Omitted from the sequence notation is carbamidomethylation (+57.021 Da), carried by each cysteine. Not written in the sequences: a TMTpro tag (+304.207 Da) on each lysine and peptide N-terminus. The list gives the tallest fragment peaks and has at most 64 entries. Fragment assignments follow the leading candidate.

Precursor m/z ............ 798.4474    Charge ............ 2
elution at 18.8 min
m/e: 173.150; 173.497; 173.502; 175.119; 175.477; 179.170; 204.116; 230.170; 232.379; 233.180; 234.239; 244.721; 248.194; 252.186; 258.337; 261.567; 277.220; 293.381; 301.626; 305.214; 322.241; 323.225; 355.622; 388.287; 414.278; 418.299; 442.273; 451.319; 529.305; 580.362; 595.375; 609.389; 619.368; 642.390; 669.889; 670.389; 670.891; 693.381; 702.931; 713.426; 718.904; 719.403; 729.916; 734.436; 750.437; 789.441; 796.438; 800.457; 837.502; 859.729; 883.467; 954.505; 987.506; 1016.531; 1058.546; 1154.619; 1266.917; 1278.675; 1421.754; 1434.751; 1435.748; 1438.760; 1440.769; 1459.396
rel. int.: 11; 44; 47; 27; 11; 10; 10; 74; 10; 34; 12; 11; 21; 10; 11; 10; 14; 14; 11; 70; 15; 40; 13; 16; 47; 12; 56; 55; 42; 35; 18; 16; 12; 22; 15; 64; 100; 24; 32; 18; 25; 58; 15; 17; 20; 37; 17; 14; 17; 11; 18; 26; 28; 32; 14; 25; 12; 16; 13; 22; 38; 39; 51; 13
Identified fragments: 451.319 = y1, 580.362 = y2, 796.438 = y4, 883.467 = y5, 954.505 = y6, 1154.619 = y8, 442.273 = b1, 529.305 = b2, 642.390 = b3, 713.426 = b4, 800.457 = b5, 1016.531 = b7, 414.278 = a1, 789.441 = p-18(2+), 305.214 = cleaved tag
Hits:
1. HSLASTDEK (high)
PTMs: only the fixed ones
Elemental formula: C56[13C]14H116N14[15N]4O23
Error: -0.6 ppm
Bond coverage: 7 of 8
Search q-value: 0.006
Protein match: Prolow-density lipoprotein receptor-related protein 1 (Lrp1, G3V928)
Position in protein: 4520-4528
Order taken from the database: T6-D7

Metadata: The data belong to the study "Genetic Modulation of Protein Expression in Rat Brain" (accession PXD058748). Source organism: Rattus norvegicus. Recorded for this sample: material: whole brain. Cleaved with trypsin. The instrument was Orbitrap Fusion, and the fragmentation method was HCD.